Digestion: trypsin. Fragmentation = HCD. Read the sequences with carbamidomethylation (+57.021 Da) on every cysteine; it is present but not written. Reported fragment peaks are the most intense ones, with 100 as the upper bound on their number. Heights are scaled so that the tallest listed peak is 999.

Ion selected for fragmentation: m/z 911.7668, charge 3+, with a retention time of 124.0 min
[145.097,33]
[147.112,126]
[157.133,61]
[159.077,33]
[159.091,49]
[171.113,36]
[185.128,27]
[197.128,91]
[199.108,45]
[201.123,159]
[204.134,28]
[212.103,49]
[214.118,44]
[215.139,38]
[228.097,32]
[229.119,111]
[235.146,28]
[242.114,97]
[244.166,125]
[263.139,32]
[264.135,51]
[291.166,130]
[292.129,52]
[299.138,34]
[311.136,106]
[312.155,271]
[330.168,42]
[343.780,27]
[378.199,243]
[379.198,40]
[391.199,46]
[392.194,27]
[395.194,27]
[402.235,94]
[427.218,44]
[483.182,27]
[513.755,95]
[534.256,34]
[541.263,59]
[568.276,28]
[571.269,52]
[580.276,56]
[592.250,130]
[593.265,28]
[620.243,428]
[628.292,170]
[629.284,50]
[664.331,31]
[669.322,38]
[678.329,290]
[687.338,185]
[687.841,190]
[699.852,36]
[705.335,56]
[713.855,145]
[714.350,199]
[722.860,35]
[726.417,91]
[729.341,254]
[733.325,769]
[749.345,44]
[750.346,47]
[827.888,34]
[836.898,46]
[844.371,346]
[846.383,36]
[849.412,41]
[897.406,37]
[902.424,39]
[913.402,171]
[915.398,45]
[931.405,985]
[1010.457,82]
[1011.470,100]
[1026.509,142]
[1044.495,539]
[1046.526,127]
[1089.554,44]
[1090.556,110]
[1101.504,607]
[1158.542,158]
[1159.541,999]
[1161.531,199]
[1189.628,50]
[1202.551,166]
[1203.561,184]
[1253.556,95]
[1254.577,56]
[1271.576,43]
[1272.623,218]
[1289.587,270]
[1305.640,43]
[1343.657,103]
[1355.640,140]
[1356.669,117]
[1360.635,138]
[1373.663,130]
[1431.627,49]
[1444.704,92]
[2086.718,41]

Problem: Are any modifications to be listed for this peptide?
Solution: Yes, as follows: cyclisation to pyroglutamate on the N-terminus.

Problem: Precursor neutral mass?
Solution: Take the m/z, subtract 1.00728, multiply what remains by 3, and you get 2732.279 Da.

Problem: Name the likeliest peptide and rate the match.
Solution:
#1 [Gln->pyro-Glu]-QAQDGHLPTLDLTASTGISDTSYSGSK, confident

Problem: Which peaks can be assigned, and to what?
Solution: 147.112 (y1) | 159.077 (internal AS) | 171.113 (internal GI) | 197.128 (internal TL-H2O) | 199.108 (internal PT) | 201.123 (internal IS) | 215.139 (internal TL) | 229.119 (internal LD) | 291.166 (y3) | 311.136 (b3) | 312.155 (internal TLD-H2O) | 330.168 (internal TLD) | 378.199 (y4) | 427.218 (internal PTLD) | 483.182 (b5) | 513.755 (b10-H2O²⁺) | 541.263 (y5) | 571.269 (b11-H2O²⁺) | 580.276 (b11²⁺) | 592.250 (a6) | 593.265 (y12-NH3²⁺) | 620.243 (b6) | 628.292 (y6) | 678.329 (b13-H2O²⁺) | 687.338 (b13²⁺) | 687.841 (b13²⁺ iso1) | 705.335 (a7) | 713.855 (b14-H2O²⁺) | 714.350 (b14-NH3²⁺) | 722.860 (b14²⁺) | 729.341 (y7) | 733.325 (b7) | 836.898 (b17-NH3²⁺) | 844.371 (y8) | 931.405 (y9) | 1026.509 (b10-H2O) | 1101.504 (y11) | 1159.541 (b11) | 1202.551 (y12) | 1203.561 (y24-NH3²⁺) | 1271.576 (y13-H2O) | 1272.623 (b12) | 1289.587 (y13) | 1355.640 (b13-H2O) | 1360.635 (y14) | 1373.663 (b13) | 1444.704 (b14)